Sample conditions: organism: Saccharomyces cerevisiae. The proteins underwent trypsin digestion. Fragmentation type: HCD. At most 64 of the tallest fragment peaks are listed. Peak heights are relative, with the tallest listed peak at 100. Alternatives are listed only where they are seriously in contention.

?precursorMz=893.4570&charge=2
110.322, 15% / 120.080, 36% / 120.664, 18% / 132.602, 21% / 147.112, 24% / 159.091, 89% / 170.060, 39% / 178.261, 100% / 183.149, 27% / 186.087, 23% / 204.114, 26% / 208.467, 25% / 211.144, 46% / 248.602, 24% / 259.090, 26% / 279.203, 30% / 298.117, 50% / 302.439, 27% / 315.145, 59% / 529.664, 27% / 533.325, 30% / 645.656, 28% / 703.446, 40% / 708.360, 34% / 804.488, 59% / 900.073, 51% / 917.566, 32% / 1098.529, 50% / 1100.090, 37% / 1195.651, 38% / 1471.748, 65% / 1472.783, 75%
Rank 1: WQFEDYLTGLLSSVK, 99%
PTMs: none
Chemical formula: C84H124N18O25
Matched intensity: 41%
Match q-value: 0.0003
Order not shown by the fragments: W1-Q2, F3-E4, D5-Y6, G9-L10, L11-V14
Labelled peaks:
immonium F 120.080
y1 147.112
immonium W 159.091
b2-NH3 298.117
b2 315.145
y5 533.325
y7 703.446
y8 804.488
y9 917.566
y11 1195.651
y13 1471.748